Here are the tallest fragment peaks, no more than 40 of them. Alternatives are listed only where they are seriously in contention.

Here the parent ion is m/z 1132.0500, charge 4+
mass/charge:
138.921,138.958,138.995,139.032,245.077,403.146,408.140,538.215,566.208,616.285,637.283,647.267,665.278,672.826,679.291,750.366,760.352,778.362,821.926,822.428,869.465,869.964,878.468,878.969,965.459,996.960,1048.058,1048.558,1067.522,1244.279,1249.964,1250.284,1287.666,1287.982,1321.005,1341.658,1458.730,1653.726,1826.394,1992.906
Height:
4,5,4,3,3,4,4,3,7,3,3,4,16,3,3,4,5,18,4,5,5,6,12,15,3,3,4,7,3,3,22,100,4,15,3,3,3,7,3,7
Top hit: ASDEYVLPPLEANDLDEHLIGKLPIEPNEMDQTLANMFDK
Probability: 0.60
Measured neutral mass: 4524.171 Da
Peaks accounted for:
y9: 1067.522
y14: 1653.726
y17: 1992.906
y17²⁺: 996.960
b4: 403.146
b5: 566.208
b6: 665.278
b7: 778.362
b6-H2O: 647.267
b7-H2O: 760.352
a5: 538.215
a6: 637.283
a7: 750.366
internal DEY: 408.140

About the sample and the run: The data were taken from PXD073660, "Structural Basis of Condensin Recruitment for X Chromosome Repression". The biological source of the sample is Caenorhabditis elegans. Recombinant proteins cross-linked with 0.5 mM BS3, cross-linked bands excised from SDS-PAGE, in-gel trypsin digest; Vanquish Neo with 50 cm µPAC Neo column, 60 min gradient; Orbitrap Ascend DDA, stepped HCD. Experimental condition: treatment: BS3 cross-linking; dose: 0.5 mM BS3; extract: in-gel trypsin digest of cross-linked bands. enzyme=trypsin. Source instrument: Orbitrap Ascend.